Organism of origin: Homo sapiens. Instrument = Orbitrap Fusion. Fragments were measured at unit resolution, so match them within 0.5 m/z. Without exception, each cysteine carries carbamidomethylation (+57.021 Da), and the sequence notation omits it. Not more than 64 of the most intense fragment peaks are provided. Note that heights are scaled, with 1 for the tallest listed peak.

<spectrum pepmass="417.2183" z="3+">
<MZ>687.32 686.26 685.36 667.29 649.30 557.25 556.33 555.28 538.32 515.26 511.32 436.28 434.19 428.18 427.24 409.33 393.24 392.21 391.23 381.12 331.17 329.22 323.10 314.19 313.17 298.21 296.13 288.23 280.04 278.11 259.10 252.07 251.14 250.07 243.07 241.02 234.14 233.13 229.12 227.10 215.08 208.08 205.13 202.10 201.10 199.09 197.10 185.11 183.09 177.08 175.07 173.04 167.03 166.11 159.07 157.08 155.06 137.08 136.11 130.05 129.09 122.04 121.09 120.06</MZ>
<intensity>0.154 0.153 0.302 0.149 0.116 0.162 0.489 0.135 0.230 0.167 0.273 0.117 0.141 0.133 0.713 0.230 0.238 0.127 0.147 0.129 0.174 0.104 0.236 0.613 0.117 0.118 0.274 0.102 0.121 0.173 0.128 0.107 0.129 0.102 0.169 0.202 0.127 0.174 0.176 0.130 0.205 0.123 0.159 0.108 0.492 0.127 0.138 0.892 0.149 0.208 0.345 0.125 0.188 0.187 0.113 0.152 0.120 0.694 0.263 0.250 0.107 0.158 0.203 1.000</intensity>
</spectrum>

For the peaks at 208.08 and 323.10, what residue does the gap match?
They sit 115.02 apart, and that matches aspartate (D) (residue mass 115.03).

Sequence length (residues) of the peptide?
It contains 10 residues.

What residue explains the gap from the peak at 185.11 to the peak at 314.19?
Difference 129.08, in line with glutamate (E) (residue mass 129.04).

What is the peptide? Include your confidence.
AK[Label:13C(6)15N(2)]DLEEELER[Label:13C(6)15N(4)] - confident

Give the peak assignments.
185.11: y1+, 208.08: b2+, 296.13: y2-H2O+, 314.19: y2+, 323.10: b3+, 427.24: y3+, 428.18: y3+ 13C, 436.28: b4+, 538.32: y4-H2O+, 556.33: y4+, 557.25: y4+ 13C, 685.36: y5+, 686.26: y5+ 13C

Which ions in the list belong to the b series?
b2, b3 and b4.